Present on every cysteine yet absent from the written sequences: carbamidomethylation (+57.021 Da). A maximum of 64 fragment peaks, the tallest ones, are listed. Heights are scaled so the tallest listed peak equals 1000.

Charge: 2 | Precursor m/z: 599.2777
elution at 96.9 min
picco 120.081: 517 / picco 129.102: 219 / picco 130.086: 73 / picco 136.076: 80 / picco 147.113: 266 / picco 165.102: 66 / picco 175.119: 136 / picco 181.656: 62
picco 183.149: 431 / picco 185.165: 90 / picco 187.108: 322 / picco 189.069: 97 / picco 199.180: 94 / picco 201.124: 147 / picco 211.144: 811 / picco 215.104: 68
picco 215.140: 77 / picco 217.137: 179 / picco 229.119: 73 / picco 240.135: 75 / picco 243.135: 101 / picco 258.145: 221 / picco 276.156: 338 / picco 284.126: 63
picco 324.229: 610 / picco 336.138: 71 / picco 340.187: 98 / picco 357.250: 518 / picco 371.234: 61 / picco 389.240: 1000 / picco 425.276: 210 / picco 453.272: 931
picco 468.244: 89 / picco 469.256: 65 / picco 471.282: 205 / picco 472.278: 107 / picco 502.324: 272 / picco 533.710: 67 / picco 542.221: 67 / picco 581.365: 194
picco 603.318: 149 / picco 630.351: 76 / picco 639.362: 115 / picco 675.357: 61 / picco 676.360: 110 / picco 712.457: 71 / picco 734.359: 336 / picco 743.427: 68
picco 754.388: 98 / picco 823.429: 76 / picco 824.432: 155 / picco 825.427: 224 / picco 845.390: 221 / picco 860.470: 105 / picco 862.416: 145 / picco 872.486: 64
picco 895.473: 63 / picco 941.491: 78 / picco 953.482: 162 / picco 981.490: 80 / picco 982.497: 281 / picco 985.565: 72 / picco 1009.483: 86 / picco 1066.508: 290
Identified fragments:
ion	m/z
Imm-F	120.081
y1-H2O	129.102
y1-NH3	130.086
y1	147.113
b2	189.069
b3	336.138
y3	357.250
y4	472.278
y5	603.318
y6	734.359
y7-NH3	845.390
y7	862.416
y8	1009.483
y9	1066.508
Peptide call: MGFQMMDPLK (confident)
Calculated mass: 1196.5392 Da | Intensity explained: 25% | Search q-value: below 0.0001 | Protein: Possible bifunctional enzyme long-chain acyl-CoA synthase and lipase (Rv1683, O33185) | Protein positions: 217-226 | Taxon: Mycobacterium tuberculosis | Order taken from the database: P8-L9
Apparently also in the isolation window: MLQADGIFFR/2 at m/z 599.31, with y1 175.119, y3 469.256, y5 639.362, y6 754.388, y7 825.427, y8 953.482

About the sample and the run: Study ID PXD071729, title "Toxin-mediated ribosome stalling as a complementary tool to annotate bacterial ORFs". This sample is of Mycobacterium tuberculosis H37Rv origin. Protease for the digest: trypsin. Spectra from Orbitrap Eclipse.